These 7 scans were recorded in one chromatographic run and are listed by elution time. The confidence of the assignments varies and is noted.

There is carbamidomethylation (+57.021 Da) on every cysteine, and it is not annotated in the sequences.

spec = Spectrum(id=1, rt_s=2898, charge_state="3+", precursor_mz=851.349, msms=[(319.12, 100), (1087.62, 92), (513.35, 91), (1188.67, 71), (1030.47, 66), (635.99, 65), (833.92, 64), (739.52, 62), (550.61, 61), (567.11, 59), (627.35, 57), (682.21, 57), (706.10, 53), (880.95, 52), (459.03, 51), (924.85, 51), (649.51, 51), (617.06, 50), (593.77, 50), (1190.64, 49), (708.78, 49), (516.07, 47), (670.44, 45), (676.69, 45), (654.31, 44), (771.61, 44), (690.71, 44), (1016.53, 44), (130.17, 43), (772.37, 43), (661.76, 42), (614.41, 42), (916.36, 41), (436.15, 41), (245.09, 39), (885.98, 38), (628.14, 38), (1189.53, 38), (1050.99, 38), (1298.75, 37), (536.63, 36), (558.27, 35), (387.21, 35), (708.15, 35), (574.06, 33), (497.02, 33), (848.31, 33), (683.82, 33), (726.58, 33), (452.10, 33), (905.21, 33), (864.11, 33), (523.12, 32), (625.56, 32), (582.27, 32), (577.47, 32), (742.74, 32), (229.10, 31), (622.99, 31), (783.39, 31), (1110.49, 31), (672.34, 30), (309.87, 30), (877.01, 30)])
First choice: no confident match
Measured neutral mass: 2551.025 Da

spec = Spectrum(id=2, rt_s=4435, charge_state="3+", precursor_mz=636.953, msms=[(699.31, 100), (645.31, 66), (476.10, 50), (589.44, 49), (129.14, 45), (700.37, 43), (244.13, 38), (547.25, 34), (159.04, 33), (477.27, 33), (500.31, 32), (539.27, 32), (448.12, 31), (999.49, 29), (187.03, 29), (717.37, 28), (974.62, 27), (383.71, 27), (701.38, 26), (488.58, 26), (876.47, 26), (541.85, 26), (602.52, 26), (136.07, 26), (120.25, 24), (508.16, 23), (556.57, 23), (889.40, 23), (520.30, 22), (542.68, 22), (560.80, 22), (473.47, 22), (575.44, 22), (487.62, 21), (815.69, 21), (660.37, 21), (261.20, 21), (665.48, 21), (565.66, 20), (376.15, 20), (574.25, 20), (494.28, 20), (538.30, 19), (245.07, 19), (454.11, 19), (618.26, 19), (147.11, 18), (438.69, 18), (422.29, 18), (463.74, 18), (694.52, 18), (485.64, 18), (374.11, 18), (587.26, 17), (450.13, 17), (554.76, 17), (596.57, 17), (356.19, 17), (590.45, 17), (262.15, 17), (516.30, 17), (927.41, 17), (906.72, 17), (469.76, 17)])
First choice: RSSY[+79.9663]AFNNGN[+0.9840]GATNLNK
Estimated confidence: possible
Also possible: RS[+79.9663]SYAFNNGNGATNLNK isolated at M+1 (unlikely); RSSY[+79.9663]AFNN[+0.9840]GNGATNLNK (unlikely)
Protein: Deadenylation-dependent mRNA-decapping factor PAT1 (PAT1, P25644); Measured neutral mass: 1907.837 Da
Identified fragments (first sequence): 120.25 (imm F) | 129.14 (a1 or y1-18) | 147.11 (y1) | 244.13 (b2) | 261.20 (y2) | 374.11 (y3) | 539.27 (b9^2) | 574.25 (b4) | 589.44 (y5) | 590.45 (y5 iso1) | 645.31 (b5) | 660.37 (y6) | 717.37 (y7) | 889.40 (y9 or b7-17)

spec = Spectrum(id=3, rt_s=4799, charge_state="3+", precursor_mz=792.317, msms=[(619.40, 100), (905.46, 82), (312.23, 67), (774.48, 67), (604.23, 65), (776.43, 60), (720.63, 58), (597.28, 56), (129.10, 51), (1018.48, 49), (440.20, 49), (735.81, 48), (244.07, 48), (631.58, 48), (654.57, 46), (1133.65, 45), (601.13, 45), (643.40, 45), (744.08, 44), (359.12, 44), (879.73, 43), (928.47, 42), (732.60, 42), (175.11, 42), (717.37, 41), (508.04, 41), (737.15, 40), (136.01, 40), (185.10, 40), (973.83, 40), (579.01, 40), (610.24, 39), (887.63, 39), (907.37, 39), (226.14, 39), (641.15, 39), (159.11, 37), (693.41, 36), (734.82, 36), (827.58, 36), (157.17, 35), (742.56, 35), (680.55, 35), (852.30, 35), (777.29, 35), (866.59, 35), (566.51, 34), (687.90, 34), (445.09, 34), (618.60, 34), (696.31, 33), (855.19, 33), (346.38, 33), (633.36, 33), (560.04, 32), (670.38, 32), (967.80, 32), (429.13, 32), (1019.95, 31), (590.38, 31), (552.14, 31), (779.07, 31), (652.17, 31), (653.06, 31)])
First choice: SNEGES[+79.9663]TNVDQDIEGDEYHR isolated at M+1
Estimated confidence: possible
Also possible: S[+79.9663]NEGESTNVDQDIEGDEYHR isolated at M+1 (unlikely); SNEGEST[+79.9663]NVDQDIEGDEYHR isolated at M+1 (unlikely)
Positional isomers that this scan does not fully resolve.
Protein: Phospholipase D1 (SPO14, P36126); Measured neutral mass: 2373.929 Da (M+1 peak)
Identified fragments (first sequence): 136.01 (imm Y) | 175.11 (y1) | 312.23 (y2) | 604.23 (y4) | 631.58 (y10^2) | 776.43 (y6) | 777.29 (y6 iso1) | 905.46 (y7) | 1018.48 (y8) | 1133.65 (y9)

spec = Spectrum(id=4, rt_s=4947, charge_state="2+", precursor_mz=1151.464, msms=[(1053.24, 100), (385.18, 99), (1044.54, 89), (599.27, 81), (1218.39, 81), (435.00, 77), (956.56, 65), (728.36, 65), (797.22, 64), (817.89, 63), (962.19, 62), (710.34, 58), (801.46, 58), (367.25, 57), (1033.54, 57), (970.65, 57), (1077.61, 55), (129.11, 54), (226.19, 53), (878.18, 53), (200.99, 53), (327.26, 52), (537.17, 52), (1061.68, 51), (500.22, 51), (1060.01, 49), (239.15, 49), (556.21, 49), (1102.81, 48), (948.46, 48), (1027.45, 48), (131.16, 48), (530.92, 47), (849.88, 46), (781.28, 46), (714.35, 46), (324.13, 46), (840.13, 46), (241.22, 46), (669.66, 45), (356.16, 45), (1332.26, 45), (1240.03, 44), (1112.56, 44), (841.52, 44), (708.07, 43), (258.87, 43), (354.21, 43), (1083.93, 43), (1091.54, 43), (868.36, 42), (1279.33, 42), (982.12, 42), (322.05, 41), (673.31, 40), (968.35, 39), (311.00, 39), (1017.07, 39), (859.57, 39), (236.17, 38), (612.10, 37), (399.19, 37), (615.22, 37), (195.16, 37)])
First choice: S[+79.9663]ALDVGEHSDSS[+79.9663]DIEVDHTK isolated at M+1
Estimated confidence: possible
Also possible: S[+79.9663]ALDVGEHSDS[+79.9663]SDIEVDHTK isolated at M+1 (unlikely); S[+79.9663]ALDVGEHS[+79.9663]DSSDIEVDHTK isolated at M+1 (unlikely); SALDVGEHS[+79.9663]DSS[+79.9663]DIEVDHTK isolated at M+1 (unlikely)
Positional isomers that this scan does not fully resolve.
Protein: DNA polymerase epsilon subunit C (DPB3, P27344); Measured neutral mass: 2300.913 Da (M+1 peak)
Identified fragments (first sequence): 129.11 (y1-18) | 239.15 (b2) | 324.13 (a3) | 385.18 (y3) | 500.22 (y4) | 599.27 (y5) | 728.36 (y6) | 841.52 (y7) | 868.36 (y15^2) | 956.56 (y8) | 1112.56 (y10-98)

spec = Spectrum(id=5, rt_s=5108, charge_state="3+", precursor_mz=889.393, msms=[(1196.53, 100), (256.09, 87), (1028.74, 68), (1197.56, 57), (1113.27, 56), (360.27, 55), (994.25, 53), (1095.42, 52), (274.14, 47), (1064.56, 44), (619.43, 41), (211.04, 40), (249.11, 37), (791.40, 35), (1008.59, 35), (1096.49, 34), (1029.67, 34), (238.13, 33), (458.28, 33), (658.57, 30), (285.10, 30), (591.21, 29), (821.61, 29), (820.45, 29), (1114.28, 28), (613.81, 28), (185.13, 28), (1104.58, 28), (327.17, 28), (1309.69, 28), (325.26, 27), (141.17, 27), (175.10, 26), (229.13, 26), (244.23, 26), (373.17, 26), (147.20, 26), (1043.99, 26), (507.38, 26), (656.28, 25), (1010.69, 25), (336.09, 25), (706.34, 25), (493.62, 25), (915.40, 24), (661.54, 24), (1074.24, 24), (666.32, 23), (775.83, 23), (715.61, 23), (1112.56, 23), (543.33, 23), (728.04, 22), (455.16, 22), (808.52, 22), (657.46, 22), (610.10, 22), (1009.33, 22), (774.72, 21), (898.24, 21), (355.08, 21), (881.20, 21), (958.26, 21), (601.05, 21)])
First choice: N[+0.9840]S[+79.9663]AAPASPLSNEHITSSTNSGSDANR
Estimated confidence: possible
Also possible: NSAAPAS[+79.9663]PLSNEHITSSTNSGSDANR isolated at M+1 (unlikely)
Protein: Target of rapamycin complex 1 subunit TCO89 (TCO89, Q08921); Measured neutral mass: 2665.157 Da
Identified fragments (first sequence): 175.10 (y1) | 185.13 (b2-98) | 238.13 (y4^2) | 256.09 (b3-98) | 327.17 (b4-98) | 336.09 (b3-18) | 360.27 (y3) | 619.43 (y6) | 706.34 (y7) | 820.45 (y8) | 994.25 (y19^2) | 1008.59 (y10) | 1043.99 (b21-18^2) | 1095.42 (y11) | 1196.53 (y12) | 1197.56 (y12 iso1) | 1309.69 (y13)

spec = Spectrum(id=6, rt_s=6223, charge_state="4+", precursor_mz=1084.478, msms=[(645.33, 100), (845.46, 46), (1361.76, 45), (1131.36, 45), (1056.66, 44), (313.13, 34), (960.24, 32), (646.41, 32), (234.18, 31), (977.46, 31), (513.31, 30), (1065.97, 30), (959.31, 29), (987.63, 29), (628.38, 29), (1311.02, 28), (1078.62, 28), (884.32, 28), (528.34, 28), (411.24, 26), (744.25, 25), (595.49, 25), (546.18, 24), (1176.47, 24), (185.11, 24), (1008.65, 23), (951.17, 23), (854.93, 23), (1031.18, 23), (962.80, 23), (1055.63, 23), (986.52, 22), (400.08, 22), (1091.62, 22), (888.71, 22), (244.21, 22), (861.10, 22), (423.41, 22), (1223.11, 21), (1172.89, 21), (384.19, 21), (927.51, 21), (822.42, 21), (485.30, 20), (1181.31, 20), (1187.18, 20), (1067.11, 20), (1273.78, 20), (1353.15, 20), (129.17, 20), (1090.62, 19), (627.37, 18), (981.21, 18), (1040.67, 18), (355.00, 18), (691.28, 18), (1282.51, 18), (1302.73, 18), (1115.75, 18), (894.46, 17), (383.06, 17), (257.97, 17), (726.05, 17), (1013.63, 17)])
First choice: S[+79.9663]NESLDDNEEEDGVTGTTTEDVTGTSREETPLAEPTNVSK isolated at M+1
Estimated confidence: possible
Also possible: SNES[+79.9663]LDDNEEEDGVTGTTTEDVTGTSREETPLAEPTNVSK isolated at M+1 (unlikely); SNESLDDNEEEDGVT[+79.9663]GTTTEDVTGTSREETPLAEPTNVSK isolated at M+1 (unlikely)
Positional isomers that this scan does not fully resolve.
Measured neutral mass: 4333.883 Da (M+1 peak)
Identified fragments (first sequence): 129.17 (y1-18) | 234.18 (y2) | 313.13 (b3-98) | 383.06 (a3) | 400.08 (b4-98) | 411.24 (b3) | 423.41 (y8^2) | 513.31 (b5-98) | 528.34 (y10^2) | 627.37 (y6-18) | 628.38 (b6-98 or y6-17) | 645.33 (y6) | 646.41 (y6 iso1) | 845.46 (y8) | 960.24 (y28^3) | 986.52 (b9-98) | 1008.65 (y19^2) | 1055.63 (y10) | 1065.97 (y20^2) | 1181.31 (y22^2) | 1282.51 (y24^2) | 1311.02 (y25^2)

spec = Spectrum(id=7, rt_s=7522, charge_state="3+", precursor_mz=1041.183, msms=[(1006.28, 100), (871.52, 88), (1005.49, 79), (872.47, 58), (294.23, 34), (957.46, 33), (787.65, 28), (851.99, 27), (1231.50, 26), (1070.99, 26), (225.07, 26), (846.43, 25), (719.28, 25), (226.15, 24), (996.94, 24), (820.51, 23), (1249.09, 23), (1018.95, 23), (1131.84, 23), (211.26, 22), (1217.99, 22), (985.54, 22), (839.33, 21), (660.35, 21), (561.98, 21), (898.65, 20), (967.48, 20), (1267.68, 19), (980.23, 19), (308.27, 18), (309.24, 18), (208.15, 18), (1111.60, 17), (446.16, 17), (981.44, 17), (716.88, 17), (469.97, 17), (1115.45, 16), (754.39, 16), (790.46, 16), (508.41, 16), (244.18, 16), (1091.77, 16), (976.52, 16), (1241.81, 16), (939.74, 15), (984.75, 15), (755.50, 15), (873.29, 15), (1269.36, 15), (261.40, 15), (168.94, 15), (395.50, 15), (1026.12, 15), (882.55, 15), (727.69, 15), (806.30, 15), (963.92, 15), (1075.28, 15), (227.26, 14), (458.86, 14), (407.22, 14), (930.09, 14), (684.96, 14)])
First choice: SHS[+79.9663]TS[+79.9663]PQILPPLPVGISQHLPSQQQQR isolated at M+1
Estimated confidence: likely
Also possible: SHST[+79.9663]S[+79.9663]PQILPPLPVGISQHLPSQQQQR isolated at M+1 (unlikely); SHS[+79.9663]T[+79.9663]SPQILPPLPVGISQHLPSQQQQR isolated at M+1 (unlikely); S[+79.9663]HSTS[+79.9663]PQILPPLPVGISQHLPSQQQQR isolated at M+1 (unlikely)
Positional isomers that this scan does not fully resolve.
Protein: pH-response transcription factor pacC/RIM101 (RIM101, P33400); Measured neutral mass: 3120.527 Da (M+1 peak)
Identified fragments (first sequence): 225.07 (b2) | 294.23 (b3-98) | 754.39 (y13^2) | 787.65 (b15-98^2) | 851.99 (y15^2) | 871.52 (y7) | 872.47 (y7 iso1) | 957.46 (y17^2) | 967.48 (y8-17) | 984.75 (y8) | 1005.49 (y18^2) | 1111.60 (b9) | 1217.99 (b22^2) | 1231.50 (y22^2)

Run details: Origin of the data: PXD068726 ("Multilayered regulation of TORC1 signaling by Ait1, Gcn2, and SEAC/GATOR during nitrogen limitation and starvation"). The biological material was derived from Saccharomyces cerevisiae. Proteins were cut into peptides with trypsin. Acquisition instrument: Orbitrap Fusion Lumos. Low-resolution MS/MS; allow 0.5 m/z on fragment masses.